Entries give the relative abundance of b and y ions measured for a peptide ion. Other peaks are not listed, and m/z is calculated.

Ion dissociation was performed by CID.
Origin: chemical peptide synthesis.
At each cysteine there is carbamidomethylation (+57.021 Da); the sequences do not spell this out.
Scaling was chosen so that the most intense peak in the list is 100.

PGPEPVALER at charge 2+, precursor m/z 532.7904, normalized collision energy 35
- mz 155.081 | rel 2 | annotation b2
- mz 175.119 | rel 2 | annotation y1
- mz 252.134 | rel 1 | annotation b3
- mz 294.179 | rel 1 | annotation y5(2+)
- mz 304.162 | rel 2 | annotation y2
- mz 342.706 | rel 7 | annotation y6(2+)
- mz 381.177 | rel 30 | annotation b4
- mz 407.227 | rel 1 | annotation y7(2+)
- mz 417.246 | rel 2 | annotation y3
- mz 455.753 | rel 57 | annotation y8(2+)
- mz 478.230 | rel 1 | annotation b5
- mz 484.264 | rel 11 | annotation y9(2+)
- mz 488.283 | rel 5 | annotation y4
- mz 577.298 | rel 2 | annotation b6
- mz 587.351 | rel 2 | annotation y5
- mz 648.335 | rel 2 | annotation b7
- mz 684.404 | rel 100 | annotation y6
- mz 761.419 | rel 1 | annotation b8
- mz 813.446 | rel 4 | annotation y7
- mz 890.462 | rel 3 | annotation b9
- mz 910.499 | rel 10 | annotation y8
- mz 967.521 | rel 12 | annotation y9

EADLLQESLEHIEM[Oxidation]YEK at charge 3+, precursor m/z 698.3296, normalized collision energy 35
- mz 201.087 | rel 1 | annotation b2
- mz 276.155 | rel 1 | annotation y2
- mz 293.631 | rel 1 | annotation y4(2+)
- mz 316.114 | rel 1 | annotation b3
- mz 358.152 | rel 1 | annotation y5(2+)
- mz 414.694 | rel 1 | annotation y6(2+)
- mz 429.198 | rel 1 | annotation b4
- mz 439.219 | rel 1 | annotation y3
- mz 483.223 | rel 2 | annotation y7(2+)
- mz 542.282 | rel 1 | annotation b5
- mz 547.745 | rel 1 | annotation y8(2+)
- mz 586.254 | rel 1 | annotation y4
- mz 633.304 | rel 1 | annotation b11(2+)
- mz 670.341 | rel 1 | annotation b6
- mz 689.846 | rel 1 | annotation b12(2+)
- mz 712.324 | rel 23 | annotation y11(2+)
- mz 715.297 | rel 2 | annotation y5
- mz 754.367 | rel 1 | annotation b13(2+)
- mz 776.353 | rel 73 | annotation y12(2+)
- mz 799.383 | rel 1 | annotation b7
- mz 828.381 | rel 1 | annotation y6
- mz 832.895 | rel 100 | annotation y13(2+)
- mz 886.415 | rel 1 | annotation b8
- mz 889.438 | rel 6 | annotation y14(2+)
- mz 909.417 | rel 1 | annotation b15(2+)
- mz 946.951 | rel 12 | annotation y15(2+)
- mz 965.440 | rel 1 | annotation y7
- mz 973.938 | rel 1 | annotation b16(2+)
- mz 982.469 | rel 1 | annotation y16(2+)
- mz 999.499 | rel 1 | annotation b9
- mz 1094.482 | rel 1 | annotation y8
- mz 1128.542 | rel 1 | annotation b10
- mz 1207.566 | rel 1 | annotation y9
- mz 1265.601 | rel 1 | annotation b11
- mz 1294.598 | rel 1 | annotation y10
- mz 1378.685 | rel 1 | annotation b12
- mz 1423.641 | rel 1 | annotation y11
- mz 1507.728 | rel 1 | annotation b13

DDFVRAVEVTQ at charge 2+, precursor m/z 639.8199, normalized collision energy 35
- mz 231.061 | rel 3 | annotation b2
- mz 248.124 | rel 48 | annotation y2
- mz 347.193 | rel 12 | annotation y3
- mz 378.130 | rel 4 | annotation b3
- mz 401.725 | rel 1 | annotation y7(2+)
- mz 402.206 | rel 1 | annotation b7(2+)
- mz 466.727 | rel 1 | annotation b8(2+)
- mz 476.235 | rel 34 | annotation y4
- mz 477.198 | rel 10 | annotation b4
- mz 516.261 | rel 5 | annotation b9(2+)
- mz 524.793 | rel 3 | annotation y9(2+)
- mz 566.785 | rel 23 | annotation b10(2+)
- mz 575.304 | rel 3 | annotation y5
- mz 582.306 | rel 1 | annotation y10(2+)
- mz 633.299 | rel 3 | annotation b5
- mz 646.341 | rel 1 | annotation y6
- mz 704.336 | rel 4 | annotation b6
- mz 802.442 | rel 11 | annotation y7
- mz 803.405 | rel 66 | annotation b7
- mz 901.510 | rel 3 | annotation y8
- mz 932.447 | rel 35 | annotation b8
- mz 1031.516 | rel 100 | annotation b9
- mz 1048.579 | rel 1 | annotation y9
- mz 1132.563 | rel 43 | annotation b10
- mz 1163.605 | rel 1 | annotation y10

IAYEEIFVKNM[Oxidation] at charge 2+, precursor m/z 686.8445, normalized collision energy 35
- mz 280.096 | rel 33 | annotation y2
- mz 348.192 | rel 3 | annotation b3
- mz 384.210 | rel 1 | annotation y6(2+)
- mz 408.191 | rel 100 | annotation y3
- mz 477.234 | rel 8 | annotation b4
- mz 507.260 | rel 41 | annotation y4
- mz 513.252 | rel 1 | annotation y8(2+)
- mz 594.784 | rel 26 | annotation y9(2+)
- mz 606.277 | rel 21 | annotation b5
- mz 630.302 | rel 1 | annotation y10(2+)
- mz 654.328 | rel 65 | annotation y5
- mz 719.361 | rel 35 | annotation b6
- mz 767.412 | rel 25 | annotation y6
- mz 866.429 | rel 36 | annotation b7
- mz 896.455 | rel 15 | annotation y7
- mz 965.498 | rel 100 | annotation b8
- mz 1025.497 | rel 9 | annotation y8
- mz 1093.593 | rel 21 | annotation b9
- mz 1188.561 | rel 7 | annotation y9
- mz 1207.636 | rel 13 | annotation b10
- mz 1259.598 | rel 1 | annotation y10

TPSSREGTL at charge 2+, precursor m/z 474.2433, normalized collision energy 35
- mz 199.108 | rel 14 | annotation b2
- mz 233.150 | rel 3 | annotation y2
- mz 265.140 | rel 1 | annotation b5(2+)
- mz 286.140 | rel 2 | annotation b3
- mz 288.161 | rel 1 | annotation y5(2+)
- mz 290.171 | rel 1 | annotation y3
- mz 329.661 | rel 1 | annotation b6(2+)
- mz 358.172 | rel 2 | annotation b7(2+)
- mz 373.172 | rel 1 | annotation b4
- mz 375.193 | rel 8 | annotation y7(2+)
- mz 408.696 | rel 10 | annotation b8(2+)
- mz 419.214 | rel 2 | annotation y4
- mz 423.719 | rel 100 | annotation y8(2+)
- mz 529.273 | rel 4 | annotation b5
- mz 575.315 | rel 4 | annotation y5
- mz 658.315 | rel 2 | annotation b6
- mz 662.347 | rel 10 | annotation y6
- mz 715.337 | rel 3 | annotation b7
- mz 749.379 | rel 40 | annotation y7
- mz 816.385 | rel 5 | annotation b8
- mz 846.432 | rel 3 | annotation y8

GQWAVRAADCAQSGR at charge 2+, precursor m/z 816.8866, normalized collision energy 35
- mz 232.140 | rel 1 | annotation y2
- mz 319.172 | rel 1 | annotation y3
- mz 372.167 | rel 2 | annotation b3
- mz 385.209 | rel 2 | annotation b7(2+)
- mz 397.167 | rel 1 | annotation y7(2+)
- mz 432.685 | rel 1 | annotation y8(2+)
- mz 443.204 | rel 2 | annotation b4
- mz 447.231 | rel 2 | annotation y4
- mz 468.204 | rel 1 | annotation y9(2+)
- mz 478.241 | rel 1 | annotation b9(2+)
- mz 518.268 | rel 2 | annotation y5
- mz 542.272 | rel 3 | annotation b5
- mz 546.254 | rel 2 | annotation y10(2+)
- mz 558.256 | rel 1 | annotation b10(2+)
- mz 593.775 | rel 1 | annotation b11(2+)
- mz 595.788 | rel 1 | annotation y11(2+)
- mz 631.307 | rel 3 | annotation y12(2+)
- mz 678.299 | rel 94 | annotation y6
- mz 698.373 | rel 7 | annotation b6
- mz 701.320 | rel 2 | annotation b13(2+)
- mz 724.347 | rel 3 | annotation y13(2+)
- mz 769.410 | rel 3 | annotation b7
- mz 788.376 | rel 1 | annotation y14(2+)
- mz 793.326 | rel 6 | annotation y7
- mz 840.448 | rel 3 | annotation b8
- mz 864.363 | rel 5 | annotation y8
- mz 935.400 | rel 11 | annotation y9
- mz 955.474 | rel 100 | annotation b9
- mz 1091.501 | rel 1 | annotation y10
- mz 1115.505 | rel 2 | annotation b10
- mz 1186.542 | rel 3 | annotation b11
- mz 1190.569 | rel 1 | annotation y11
- mz 1261.607 | rel 1 | annotation y12
- mz 1314.601 | rel 4 | annotation b12
- mz 1401.633 | rel 1 | annotation b13
- mz 1458.654 | rel 2 | annotation b14

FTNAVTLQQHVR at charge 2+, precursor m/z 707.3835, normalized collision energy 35
- mz 249.123 | rel 2 | annotation b2
- mz 274.187 | rel 5 | annotation y2
- mz 363.166 | rel 4 | annotation b3
- mz 390.727 | rel 1 | annotation y6(2+)
- mz 411.246 | rel 12 | annotation y3
- mz 434.203 | rel 16 | annotation b4
- mz 441.251 | rel 2 | annotation y7(2+)
- mz 490.785 | rel 3 | annotation y8(2+)
- mz 526.304 | rel 4 | annotation y9(2+)
- mz 533.272 | rel 9 | annotation b5
- mz 539.305 | rel 20 | annotation y4
- mz 583.325 | rel 24 | annotation y10(2+)
- mz 620.328 | rel 1 | annotation b11(2+)
- mz 633.849 | rel 11 | annotation y11(2+)
- mz 634.320 | rel 11 | annotation b6
- mz 667.363 | rel 35 | annotation y5
- mz 747.404 | rel 3 | annotation b7
- mz 780.448 | rel 27 | annotation y6
- mz 875.462 | rel 3 | annotation b8
- mz 881.495 | rel 100 | annotation y7
- mz 980.564 | rel 33 | annotation y8
- mz 1003.521 | rel 3 | annotation b9
- mz 1051.601 | rel 8 | annotation y9
- mz 1140.580 | rel 6 | annotation b10
- mz 1165.644 | rel 5 | annotation y10
- mz 1239.648 | rel 11 | annotation b11
- mz 1266.691 | rel 1 | annotation y11

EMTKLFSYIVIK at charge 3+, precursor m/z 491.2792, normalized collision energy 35
- mz 147.113 | rel 3 | annotation y1
- mz 236.678 | rel 2 | annotation y4(2+)
- mz 260.197 | rel 9 | annotation y2
- mz 261.090 | rel 3 | annotation b2
- mz 318.210 | rel 13 | annotation y5(2+)
- mz 359.265 | rel 22 | annotation y3
- mz 361.726 | rel 30 | annotation y6(2+)
- mz 362.138 | rel 30 | annotation b3
- mz 419.212 | rel 1 | annotation b7(2+)
- mz 435.260 | rel 21 | annotation y7(2+)
- mz 472.349 | rel 37 | annotation y4
- mz 491.802 | rel 1 | annotation y8(2+)
- mz 555.850 | rel 18 | annotation y9(2+)
- mz 603.317 | rel 1 | annotation b5
- mz 606.374 | rel 24 | annotation y10(2+)
- mz 606.820 | rel 24 | annotation b10(2+)
- mz 635.413 | rel 28 | annotation y5
- mz 663.362 | rel 1 | annotation b11(2+)
- mz 671.894 | rel 1 | annotation y11(2+)
- mz 722.445 | rel 100 | annotation y6
- mz 750.385 | rel 1 | annotation b6
- mz 837.417 | rel 1 | annotation b7
- mz 869.513 | rel 6 | annotation y7
- mz 982.597 | rel 6 | annotation y8
- mz 1000.481 | rel 1 | annotation b8

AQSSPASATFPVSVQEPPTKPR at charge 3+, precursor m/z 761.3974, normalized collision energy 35
- mz 251.161 | rel 1 | annotation y4(2+)
- mz 272.172 | rel 1 | annotation y2
- mz 287.135 | rel 1 | annotation b3
- mz 299.687 | rel 1 | annotation y5(2+)
- mz 348.214 | rel 1 | annotation y6(2+)
- mz 374.167 | rel 2 | annotation b4
- mz 400.267 | rel 1 | annotation y3
- mz 471.220 | rel 1 | annotation b5
- mz 476.764 | rel 1 | annotation y8(2+)
- mz 501.314 | rel 1 | annotation y4
- mz 526.298 | rel 1 | annotation y9(2+)
- mz 542.257 | rel 1 | annotation b6
- mz 569.814 | rel 1 | annotation y10(2+)
- mz 619.349 | rel 1 | annotation y11(2+)
- mz 629.289 | rel 1 | annotation b7
- mz 667.875 | rel 2 | annotation y12(2+)
- mz 695.420 | rel 1 | annotation y6
- mz 700.326 | rel 1 | annotation b8
- mz 741.409 | rel 2 | annotation y13(2+)
- mz 791.933 | rel 4 | annotation y14(2+)
- mz 801.374 | rel 1 | annotation b9
- mz 824.462 | rel 1 | annotation y7
- mz 827.452 | rel 6 | annotation y15(2+)
- mz 870.968 | rel 6 | annotation y16(2+)
- mz 906.486 | rel 4 | annotation y17(2+)
- mz 948.442 | rel 1 | annotation b10
- mz 952.521 | rel 1 | annotation y8
- mz 955.013 | rel 81 | annotation y18(2+)
- mz 998.529 | rel 31 | annotation y19(2+)
- mz 1006.010 | rel 1 | annotation b20(2+)
- mz 1042.045 | rel 100 | annotation y20(2+)
- mz 1045.495 | rel 1 | annotation b11
- mz 1051.589 | rel 1 | annotation y9
- mz 1054.537 | rel 1 | annotation b21(2+)
- mz 1138.621 | rel 1 | annotation y10
- mz 1231.595 | rel 1 | annotation b13
- mz 1237.690 | rel 1 | annotation y11
- mz 1334.743 | rel 1 | annotation y12
- mz 1587.765 | rel 1 | annotation b16
- mz 1684.818 | rel 1 | annotation b17
- mz 1811.965 | rel 1 | annotation y17

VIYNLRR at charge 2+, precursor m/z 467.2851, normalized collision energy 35
- mz 175.119 | rel 72 | annotation y1
- mz 213.160 | rel 29 | annotation b2
- mz 279.677 | rel 6 | annotation y4(2+)
- mz 331.220 | rel 14 | annotation y2
- mz 361.209 | rel 90 | annotation y5(2+)
- mz 376.223 | rel 4 | annotation b3
- mz 380.229 | rel 2 | annotation b6(2+)
- mz 417.751 | rel 53 | annotation y6(2+)
- mz 444.304 | rel 25 | annotation y3
- mz 490.266 | rel 6 | annotation b4
- mz 558.347 | rel 19 | annotation y4
- mz 603.350 | rel 6 | annotation b5
- mz 721.410 | rel 51 | annotation y5
- mz 759.451 | rel 100 | annotation b6
- mz 834.494 | rel 3 | annotation y6

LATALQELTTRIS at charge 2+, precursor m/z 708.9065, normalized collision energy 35
- mz 219.134 | rel 2 | annotation y2
- mz 286.176 | rel 1 | annotation b3
- mz 357.213 | rel 1 | annotation b4
- mz 375.235 | rel 3 | annotation y3
- mz 470.297 | rel 2 | annotation b5
- mz 474.261 | rel 1 | annotation y8(2+)
- mz 476.283 | rel 3 | annotation y4
- mz 530.803 | rel 1 | annotation y9(2+)
- mz 566.322 | rel 1 | annotation y10(2+)
- mz 577.330 | rel 7 | annotation y5
- mz 598.356 | rel 1 | annotation b6
- mz 599.843 | rel 100 | annotation b11(2+)
- mz 616.846 | rel 1 | annotation y11(2+)
- mz 652.364 | rel 1 | annotation y12(2+)
- mz 656.385 | rel 33 | annotation b12(2+)
- mz 690.414 | rel 5 | annotation y6
- mz 727.398 | rel 1 | annotation b7
- mz 819.457 | rel 3 | annotation y7
- mz 840.483 | rel 4 | annotation b8
- mz 941.530 | rel 3 | annotation b9
- mz 947.516 | rel 3 | annotation y8
- mz 1042.578 | rel 1 | annotation b10
- mz 1060.600 | rel 1 | annotation y9
- mz 1131.637 | rel 1 | annotation y10
- mz 1198.679 | rel 15 | annotation b11
- mz 1232.684 | rel 1 | annotation y11
- mz 1303.722 | rel 1 | annotation y12
- mz 1311.763 | rel 1 | annotation b12

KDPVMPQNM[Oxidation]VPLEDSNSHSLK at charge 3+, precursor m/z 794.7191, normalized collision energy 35
- mz 244.129 | rel 5 | annotation b2
- mz 260.197 | rel 1 | annotation y2
- mz 286.149 | rel 1 | annotation b5(2+)
- mz 286.164 | rel 1 | annotation y5(2+)
- mz 341.182 | rel 1 | annotation b3
- mz 343.185 | rel 2 | annotation y6(2+)
- mz 347.229 | rel 4 | annotation y3
- mz 386.701 | rel 2 | annotation y7(2+)
- mz 440.250 | rel 10 | annotation b4
- mz 444.215 | rel 3 | annotation y8(2+)
- mz 455.726 | rel 6 | annotation b8(2+)
- mz 484.288 | rel 3 | annotation y4
- mz 508.736 | rel 3 | annotation y9(2+)
- mz 529.244 | rel 28 | annotation b9(2+)
- mz 565.278 | rel 9 | annotation y10(2+)
- mz 571.291 | rel 49 | annotation b5
- mz 571.320 | rel 49 | annotation y5
- mz 578.778 | rel 25 | annotation b10(2+)
- mz 613.804 | rel 84 | annotation y11(2+)
- mz 627.305 | rel 2 | annotation b11(2+)
- mz 663.338 | rel 8 | annotation y12(2+)
- mz 668.344 | rel 3 | annotation b6
- mz 683.846 | rel 5 | annotation b12(2+)
- mz 685.363 | rel 5 | annotation y6
- mz 736.856 | rel 4 | annotation y13(2+)
- mz 748.368 | rel 5 | annotation b13(2+)
- mz 772.395 | rel 14 | annotation y7
- mz 796.402 | rel 1 | annotation b7
- mz 805.881 | rel 1 | annotation b14(2+)
- mz 849.397 | rel 3 | annotation b15(2+)
- mz 857.907 | rel 2 | annotation y15(2+)
- mz 887.422 | rel 16 | annotation y8
- mz 910.445 | rel 5 | annotation b8
- mz 949.935 | rel 2 | annotation b17(2+)
- mz 971.953 | rel 32 | annotation y17(2+)
- mz 1016.464 | rel 17 | annotation y9
- mz 1018.464 | rel 9 | annotation b18(2+)
- mz 1021.488 | rel 4 | annotation y18(2+)
- mz 1057.480 | rel 9 | annotation b9
- mz 1129.548 | rel 7 | annotation y10
- mz 1156.549 | rel 39 | annotation b10
- mz 1226.601 | rel 100 | annotation y11
- mz 1253.602 | rel 1 | annotation b11
- mz 1325.670 | rel 4 | annotation y12
- mz 1366.686 | rel 1 | annotation b12
- mz 1472.705 | rel 1 | annotation y13
- mz 1495.728 | rel 1 | annotation b13
- mz 1586.748 | rel 1 | annotation y14
- mz 1610.755 | rel 1 | annotation b14
- mz 1697.787 | rel 1 | annotation b15
- mz 1811.830 | rel 1 | annotation b16
- mz 1811.859 | rel 1 | annotation y16